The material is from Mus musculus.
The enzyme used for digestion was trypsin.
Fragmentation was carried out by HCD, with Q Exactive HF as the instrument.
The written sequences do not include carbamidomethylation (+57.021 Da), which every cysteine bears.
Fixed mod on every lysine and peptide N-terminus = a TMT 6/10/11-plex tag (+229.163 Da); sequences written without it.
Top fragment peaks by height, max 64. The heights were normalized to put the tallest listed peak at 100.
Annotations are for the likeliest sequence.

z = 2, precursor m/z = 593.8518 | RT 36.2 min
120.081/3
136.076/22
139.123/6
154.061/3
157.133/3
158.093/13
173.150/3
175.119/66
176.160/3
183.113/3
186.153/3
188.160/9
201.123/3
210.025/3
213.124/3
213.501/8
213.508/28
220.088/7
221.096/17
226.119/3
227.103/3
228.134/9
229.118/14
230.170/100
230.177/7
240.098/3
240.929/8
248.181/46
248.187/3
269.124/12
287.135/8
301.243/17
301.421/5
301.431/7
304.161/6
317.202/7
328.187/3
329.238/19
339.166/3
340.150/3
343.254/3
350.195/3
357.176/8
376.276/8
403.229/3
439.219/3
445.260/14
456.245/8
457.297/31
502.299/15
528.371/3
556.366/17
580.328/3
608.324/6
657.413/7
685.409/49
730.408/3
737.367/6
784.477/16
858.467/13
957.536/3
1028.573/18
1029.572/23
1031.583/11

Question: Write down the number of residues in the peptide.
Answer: A total of 8 residues.

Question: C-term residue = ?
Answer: R, arginine.

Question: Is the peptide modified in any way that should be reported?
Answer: Yes, list deamidation on Q4.

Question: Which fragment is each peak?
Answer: y1+ at 175.119, y2+ at 304.161, y3+ at 403.229, y4+ at 502.299, y6+ at 730.408, y7+ at 858.467, b1+ at 329.238, b2+ at 457.297, b3+ at 556.366, b4+ at 685.409, b5+ at 784.477, y1-NH3+ at 158.093, y2-NH3+ at 287.135, a1+ at 301.243, a3+ at 528.371, a4+ at 657.413, VQ[+0.9840]V internal at 328.187, QVQ[+0.9840] internal at 357.176, QVQ[+0.9840]V internal at 456.245, whole tag at 230.170

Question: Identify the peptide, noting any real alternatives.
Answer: VQVQ[+0.9840]VVER (prob. 99%)

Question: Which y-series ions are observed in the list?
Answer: y1, y2, y3, y4, y6 and y7.

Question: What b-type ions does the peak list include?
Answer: b1, b2, b3, b4 and b5.

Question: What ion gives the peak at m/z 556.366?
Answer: The signal at m/z 556.366 corresponds to b3+, namely the first 3 residues (VQV), charge 1+.